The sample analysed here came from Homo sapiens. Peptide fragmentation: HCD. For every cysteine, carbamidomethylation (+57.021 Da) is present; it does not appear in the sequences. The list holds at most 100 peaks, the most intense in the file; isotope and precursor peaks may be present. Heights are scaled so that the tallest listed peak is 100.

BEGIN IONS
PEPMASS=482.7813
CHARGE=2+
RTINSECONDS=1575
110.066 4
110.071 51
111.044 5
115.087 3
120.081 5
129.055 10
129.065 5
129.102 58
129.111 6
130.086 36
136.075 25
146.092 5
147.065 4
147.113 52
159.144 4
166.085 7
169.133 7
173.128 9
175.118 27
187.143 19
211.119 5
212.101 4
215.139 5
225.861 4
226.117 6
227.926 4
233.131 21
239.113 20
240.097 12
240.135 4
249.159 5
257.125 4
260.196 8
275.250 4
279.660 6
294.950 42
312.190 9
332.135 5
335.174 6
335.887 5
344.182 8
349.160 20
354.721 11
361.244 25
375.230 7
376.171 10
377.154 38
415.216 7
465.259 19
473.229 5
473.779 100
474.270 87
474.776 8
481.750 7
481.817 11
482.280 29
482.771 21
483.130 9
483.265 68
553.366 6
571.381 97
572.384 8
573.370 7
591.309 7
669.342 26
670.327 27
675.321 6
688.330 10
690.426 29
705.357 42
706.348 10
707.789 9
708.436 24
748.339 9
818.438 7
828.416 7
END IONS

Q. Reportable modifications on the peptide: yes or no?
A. No, there is none to report.

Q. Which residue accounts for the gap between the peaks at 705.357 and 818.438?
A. A difference of 113.081 is observed; it matches leucine or isoleucine (L/I), residue mass 113.084.

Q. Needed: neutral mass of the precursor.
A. 963.548 Da; that is (m/z − 1.00728) times 2.

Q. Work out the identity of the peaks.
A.
147.113 y1
260.196 y2
361.244 y3
571.381 y5
708.436 y6
354.721 y6^2
257.125 b2
705.357 b6
818.438 b7
129.102 y1-18
130.086 y1-17
553.366 y5-18
690.426 y6-18
239.113 b2-18
240.097 b2-17
376.171 b3-18
377.154 b3-17
473.229 b4-18
688.330 b6-17
344.182 b6-18^2
473.779 parent-18^2
474.270 parent-17^2
187.143 LT-28 internal
215.139 LT internal
312.190 PLT internal
110.071 imm(H)
474.776 parent-17^2 M+1
572.384 y5 M+1

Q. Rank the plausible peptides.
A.
1. QQHPLTLK, 95%

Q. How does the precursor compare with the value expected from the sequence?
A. Theory gives m/z 482.7824; the error is then -2.2 ppm.

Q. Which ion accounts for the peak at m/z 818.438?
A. m/z 818.438 is due to b7, that is, the first 7 residues (QQHPLTL), charge 1+.